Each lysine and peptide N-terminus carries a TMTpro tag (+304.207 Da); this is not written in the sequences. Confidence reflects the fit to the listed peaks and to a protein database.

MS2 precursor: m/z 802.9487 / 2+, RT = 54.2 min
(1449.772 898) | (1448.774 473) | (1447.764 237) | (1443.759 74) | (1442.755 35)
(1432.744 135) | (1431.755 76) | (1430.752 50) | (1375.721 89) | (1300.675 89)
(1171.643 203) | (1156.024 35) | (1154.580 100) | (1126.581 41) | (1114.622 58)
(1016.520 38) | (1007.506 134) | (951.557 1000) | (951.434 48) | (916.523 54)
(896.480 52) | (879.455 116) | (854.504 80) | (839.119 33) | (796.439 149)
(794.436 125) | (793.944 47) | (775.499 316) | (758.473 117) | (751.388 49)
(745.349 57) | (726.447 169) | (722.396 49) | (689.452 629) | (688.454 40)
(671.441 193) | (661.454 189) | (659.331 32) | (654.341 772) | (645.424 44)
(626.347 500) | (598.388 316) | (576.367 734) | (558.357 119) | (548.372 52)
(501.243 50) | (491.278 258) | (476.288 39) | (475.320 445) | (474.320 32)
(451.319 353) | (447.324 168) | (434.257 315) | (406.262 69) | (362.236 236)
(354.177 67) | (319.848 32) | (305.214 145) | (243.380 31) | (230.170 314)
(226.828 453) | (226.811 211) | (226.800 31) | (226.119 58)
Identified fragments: 305.214 is tag ion, 354.177 is internal-PQQ, 406.262 is a1, 434.257 is b1, 451.319 is y1, 491.278 is b2, 501.243 is internal-PQQF, 598.388 is y2, 626.347 is a3, 654.341 is b3, 726.447 is y3, 751.388 is b4, 793.944 is precursor-H2O²⁺, 794.436 is precursor-NH3²⁺, 854.504 is y4, 879.455 is b5, 951.557 is y5, 1007.506 is b6, 1114.622 is y6, 1126.581 is a7, 1154.580 is b7, 1171.643 is y7
Match: EGYPQQFK, probability 99%
Mods: only the fixed ones
Elemental formula: C62[13C]14H115N13[15N]4O20
Mass error: -1.7 ppm
Share of listed intensity explained: 41%
Neutral mass: 1603.883 Da
Residues the ladder does not order: none

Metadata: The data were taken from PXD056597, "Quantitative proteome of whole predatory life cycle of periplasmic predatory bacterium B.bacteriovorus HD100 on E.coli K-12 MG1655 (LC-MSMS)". The sample was sourced from Bdellovibrio bacteriovorus HD100. Conditions of this sample: strain: HD100 and K-12 MG1655; material: cell pellet; genotype: wild type; medium: Ca/HEPES buffer. The peptides come from proteins digested with trypsin. MS instrument: Orbitrap Fusion Lumos.